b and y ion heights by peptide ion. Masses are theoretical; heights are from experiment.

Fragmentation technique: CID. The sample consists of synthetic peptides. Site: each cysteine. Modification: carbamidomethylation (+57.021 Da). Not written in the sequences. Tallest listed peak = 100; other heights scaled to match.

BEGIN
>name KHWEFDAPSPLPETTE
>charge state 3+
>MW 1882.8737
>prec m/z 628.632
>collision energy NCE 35
m/z	norm. int.	annotation
249.108	7.0	y2
350.156	3.0	y3
422.193	5.0	b6++
457.711	12.0	b7++
479.198	1.0	y4
506.238	3.0	b8++
549.754	20.0	b9++
576.251	35.0	y5
581.283	2.0	b4
598.280	3.0	b10++
654.822	100.0	b11++
703.349	3.0	b12++
767.870	28.0	b13++
786.388	6.0	y7
818.394	49.0	b14++
843.378	2.0	b6
868.918	94.0	b15++
873.420	2.0	y8
914.416	5.0	b7
970.473	3.0	y9
1041.510	1.0	y10
END

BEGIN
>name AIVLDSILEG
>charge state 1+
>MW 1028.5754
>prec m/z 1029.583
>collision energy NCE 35
m/z	norm. int.	annotation
512.308	3.0	b5
599.340	5.0	b6
712.424	32.0	b7
746.393	4.0	y7
825.508	38.0	b8
845.461	1.0	y8
954.551	100.0	b9
958.546	2.0	y9
END

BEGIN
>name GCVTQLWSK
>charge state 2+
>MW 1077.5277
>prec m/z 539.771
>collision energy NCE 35
m/z	norm. int.	annotation
218.059	27.0	b2
234.145	20.0	y2
317.128	20.0	b3
418.175	9.0	b4
420.224	31.0	y3
431.245	1.0	y7++
511.260	5.0	y8++
533.308	20.0	y4
546.234	1.0	b5
659.318	22.0	b6
661.367	19.0	y5
762.414	100.0	y6
845.397	34.0	b7
861.483	65.0	y7
932.429	10.0	b8
END

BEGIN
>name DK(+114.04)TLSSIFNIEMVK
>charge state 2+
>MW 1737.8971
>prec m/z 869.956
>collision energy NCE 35
m/z	norm. int.	annotation
358.172	23.0	b2
377.222	16.0	y3
430.230	1.0	b7++
440.733	4.0	y7++
459.220	22.0	b3
497.276	5.0	y8++
503.764	7.0	b8++
506.264	37.0	y4
540.792	3.0	y9++
560.785	11.0	b9++
572.304	31.0	b4
584.308	2.0	y10++
617.327	10.0	b10++
619.348	19.0	y5
640.850	17.0	y11++
659.336	26.0	b5
681.849	10.0	b11++
691.373	4.0	y12++
733.391	37.0	y6
746.368	12.0	b6
747.369	9.0	b12++
796.903	26.0	b13++
812.442	100.0	y13++
859.452	21.0	b7
880.460	60.0	y7
993.544	25.0	y8
1006.520	15.0	b8
1080.576	67.0	y9
1120.563	9.0	b9
1167.608	98.0	y10
1233.647	22.0	b10
1280.692	42.0	y11
1362.690	17.0	b11
1381.740	64.0	y12
1493.730	8.0	b12
1592.799	13.0	b13
END

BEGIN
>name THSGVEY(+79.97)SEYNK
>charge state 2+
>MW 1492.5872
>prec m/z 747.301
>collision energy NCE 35
m/z	norm. int.	annotation
239.114	24.0	b2
261.156	5.0	y2
326.146	8.0	b3
383.167	2.0	b4
424.219	9.0	y3
482.236	9.0	b5
535.695	2.0	b9++
553.262	4.0	y4
611.278	8.0	b6
628.248	1.0	y10++
640.294	9.0	y5
674.248	2.0	b11++
696.777	19.0	y11++
854.308	6.0	b7
883.323	16.0	y6
941.340	3.0	b8
1012.366	21.0	y7
1070.383	14.0	b9
1111.434	7.0	y8
1168.456	54.0	y9
1233.446	15.0	b10
1255.488	100.0	y10
1347.489	10.0	b11
END

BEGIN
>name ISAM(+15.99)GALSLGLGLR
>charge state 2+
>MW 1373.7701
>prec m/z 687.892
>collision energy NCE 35
m/z	norm. int.	annotation
201.123	1.0	b2
272.160	2.0	b3
288.203	6.0	y2
345.224	31.0	y3
419.196	11.0	b4
458.309	19.0	y4
476.217	2.0	b5
515.330	70.0	y5
547.254	24.0	b6
552.316	19.0	y11++
587.834	59.0	y12++
628.414	32.0	y6
631.350	14.0	y13++
660.339	36.0	b7
715.446	100.0	y7
747.371	8.0	b8
828.530	66.0	y8
860.455	16.0	b9
899.567	21.0	y9
917.476	44.0	b10
956.589	53.0	y10
1030.560	14.0	b11
1087.582	6.0	b12
1103.624	11.0	y11
1174.661	5.0	y12
1200.666	8.0	b13
1261.693	2.0	y13
END

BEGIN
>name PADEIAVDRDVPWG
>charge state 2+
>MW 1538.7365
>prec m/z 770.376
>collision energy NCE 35
m/z	norm. int.	annotation
262.119	3.0	y2
284.124	10.0	b3
359.171	38.0	y3
413.167	3.0	b4
458.240	2.0	y4
526.251	3.0	b5
541.759	2.0	b10++
591.293	2.0	b11++
597.288	3.0	b6
639.820	6.0	b12++
696.356	4.0	b7
729.368	5.0	y6
732.859	10.0	b13++
811.383	4.0	b8
844.395	7.0	y7
943.463	6.0	y8
967.484	1.0	b9
1014.500	11.0	y9
1082.511	6.0	b10
1127.584	2.0	y10
1181.580	100.0	b11
END

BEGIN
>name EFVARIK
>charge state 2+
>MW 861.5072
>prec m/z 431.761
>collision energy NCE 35
m/z	norm. int.	annotation
147.113	15.0	y1
244.171	3.0	y4++
260.197	10.0	y2
277.118	33.0	b2
293.705	13.0	y5++
358.708	7.0	b6++
367.240	39.0	y6++
376.187	7.0	b3
416.298	37.0	y3
447.224	2.0	b4
487.335	66.0	y4
586.404	100.0	y5
603.325	7.0	b5
716.409	21.0	b6
733.472	4.0	y6
END

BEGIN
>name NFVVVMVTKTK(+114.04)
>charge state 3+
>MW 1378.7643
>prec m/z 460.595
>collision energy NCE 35
m/z	norm. int.	annotation
245.653	3.0	y3++
261.156	7.0	y1
262.119	32.0	b2
296.177	15.0	y4++
361.187	36.0	b3
362.203	7.0	y2
411.231	13.0	y6++
460.255	1.0	b4
490.298	18.0	y3
509.791	2.0	b9++
510.300	44.0	y8++
559.324	16.0	b5
559.834	100.0	y9++
560.315	67.0	b10++
591.346	46.0	y4
633.368	23.0	y10++
690.364	37.0	b6
789.433	6.0	b7
821.455	5.0	y6
920.523	3.0	y7
END

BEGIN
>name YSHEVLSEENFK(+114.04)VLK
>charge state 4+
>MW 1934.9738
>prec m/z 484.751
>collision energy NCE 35
m/z	norm. int.	annotation
147.113	6.0	y1
201.139	2.0	y4+++
251.103	2.0	b2
259.106	2.0	b4++
260.197	13.0	y2
301.205	3.0	y4++
308.640	6.0	b5++
359.265	22.0	y3
365.182	12.0	b6++
374.739	11.0	y5++
388.162	3.0	b3
403.215	11.0	y9+++
408.698	3.0	b7++
431.761	8.0	y6++
440.910	11.0	y10+++
473.219	6.0	b8++
496.282	5.0	y7++
517.204	6.0	b4
526.579	10.0	b12+++
537.741	11.0	b9++
559.602	3.0	b13+++
560.803	7.0	y8++
562.633	5.0	y13+++
591.644	45.0	y14+++
594.762	21.0	b10++
597.297	5.0	b14+++
601.403	23.0	y4
604.320	100.0	y9++
616.273	17.0	b5
660.862	40.0	y10++
668.296	7.0	b11++
710.396	2.0	y11++
729.357	10.0	b6
748.472	7.0	y5
774.917	1.0	y12++
789.365	17.0	b12++
816.389	3.0	b7
838.899	12.0	b13++
862.515	3.0	y6
945.431	2.0	b8
991.557	2.0	y7
1074.474	1.0	b9
END